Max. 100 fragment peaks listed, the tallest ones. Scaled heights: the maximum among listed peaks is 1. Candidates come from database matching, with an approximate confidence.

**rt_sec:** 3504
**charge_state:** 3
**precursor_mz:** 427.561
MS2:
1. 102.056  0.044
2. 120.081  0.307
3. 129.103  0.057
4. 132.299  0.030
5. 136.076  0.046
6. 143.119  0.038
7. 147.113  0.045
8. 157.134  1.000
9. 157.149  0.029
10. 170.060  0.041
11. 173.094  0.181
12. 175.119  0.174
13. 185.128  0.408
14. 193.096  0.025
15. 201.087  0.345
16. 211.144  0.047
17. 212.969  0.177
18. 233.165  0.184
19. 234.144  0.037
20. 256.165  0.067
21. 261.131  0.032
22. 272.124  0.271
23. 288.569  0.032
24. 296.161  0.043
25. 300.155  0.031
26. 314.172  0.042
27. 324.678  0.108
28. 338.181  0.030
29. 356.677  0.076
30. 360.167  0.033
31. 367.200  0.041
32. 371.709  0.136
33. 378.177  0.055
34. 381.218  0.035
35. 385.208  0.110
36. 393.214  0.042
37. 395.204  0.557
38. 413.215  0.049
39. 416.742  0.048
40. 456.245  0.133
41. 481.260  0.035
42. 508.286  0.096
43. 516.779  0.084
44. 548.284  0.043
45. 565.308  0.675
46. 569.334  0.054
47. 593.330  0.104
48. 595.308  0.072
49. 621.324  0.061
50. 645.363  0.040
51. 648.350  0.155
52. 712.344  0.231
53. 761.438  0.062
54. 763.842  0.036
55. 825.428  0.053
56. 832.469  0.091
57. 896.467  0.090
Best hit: ALAEALM[+15.9949]GLGYR
P(correct): 99%
Other contenders: none in contention
Modified residues: oxidation on M7; Explained intensity: 74%; Neutral mass: 1279.661 Da; Order not shown by the fragments: A1-L2
What each peak is: 175.119 is y1 | 338.181 is y2 | 395.204 is y3 | 508.286 is y4 | 565.308 is y5 | 712.344 is y6 | 356.677 is y6++ | 825.428 is y7 | 413.215 is y7++ | 896.467 is y8 | 185.128 is b2 | 256.165 is b3 | 385.208 is b4 | 456.245 is b5 | 569.334 is b6 | 378.177 is y3-NH3 | 548.284 is y5-NH3 | 648.350 is y6-CH4SO | 324.678 is y6-CH4SO++ | 381.218 is y7-CH4SO++ | 832.469 is y8-CH4SO | 367.200 is b4-H2O | 157.134 is a2 | 173.094 is AE-CO internal | 201.087 is AE internal | 272.124 is AEA internal | 296.161 is LAE-H2O internal | 314.172 is LAE internal | 102.056 is Imm-E | 136.076 is Imm-Y

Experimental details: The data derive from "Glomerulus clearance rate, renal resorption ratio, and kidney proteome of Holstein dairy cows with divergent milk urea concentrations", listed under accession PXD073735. The sample was obtained from Bos taurus. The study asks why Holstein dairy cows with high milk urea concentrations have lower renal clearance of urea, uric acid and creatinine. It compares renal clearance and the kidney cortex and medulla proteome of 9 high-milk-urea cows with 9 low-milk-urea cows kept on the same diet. Kidney cortex and medulla powder was lysed, separated by SDS-PAGE, and each lane cut into 10 slices for in-gel trypsin digestion. Peptides were run on EASY-nLC 1200 C18 nanoLC with a Q Exactive HF Orbitrap; slice data merged per animal. The sample: strain: German Holstein; material: kidney cortex and medulla; medium: total mixed ration, 15% crude protein. Enzyme used for proteolysis: trypsin. The instrument was Q Exactive HF.